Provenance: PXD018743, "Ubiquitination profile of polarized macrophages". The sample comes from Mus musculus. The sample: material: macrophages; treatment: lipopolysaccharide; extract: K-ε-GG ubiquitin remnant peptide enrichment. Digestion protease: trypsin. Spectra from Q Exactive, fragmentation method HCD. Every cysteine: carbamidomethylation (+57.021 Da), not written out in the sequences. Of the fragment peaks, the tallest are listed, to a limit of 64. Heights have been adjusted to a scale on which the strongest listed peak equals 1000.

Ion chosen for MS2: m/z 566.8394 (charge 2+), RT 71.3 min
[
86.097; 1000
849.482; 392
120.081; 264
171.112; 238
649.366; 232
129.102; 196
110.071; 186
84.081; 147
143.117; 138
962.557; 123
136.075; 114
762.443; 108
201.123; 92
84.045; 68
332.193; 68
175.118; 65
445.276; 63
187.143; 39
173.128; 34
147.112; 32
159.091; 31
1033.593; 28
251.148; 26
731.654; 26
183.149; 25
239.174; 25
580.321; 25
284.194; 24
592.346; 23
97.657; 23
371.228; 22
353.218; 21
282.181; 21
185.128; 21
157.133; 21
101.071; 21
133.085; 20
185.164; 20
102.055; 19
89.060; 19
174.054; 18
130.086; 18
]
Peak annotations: imm. K-NH3 (84.081), imm. L/I (86.097), imm. F (120.081), y1-H2O (129.102), y1-NH3 (130.086), a2 (143.117), y1 (147.112), int(AI-CO) (157.133), b2 (171.112), int(AI) (185.128), y2-NH3 (201.123), b3 (284.194), y4 (332.193), b4-H2O (353.218), b4 (371.228), y5 (445.276), y6 (592.346), y7 (649.366), y8 (762.443), y9 (849.482), y10 (962.557), y11 (1033.593)
Possible identities:
1. VAISLGFLGGAK: 0.99
PTMs: none
Theoretical neutral mass: 1131.6652 Da
Precursor error: -0.8 ppm
Intensity explained: 80%
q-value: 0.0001
Precursor neutral mass: 1131.664 Da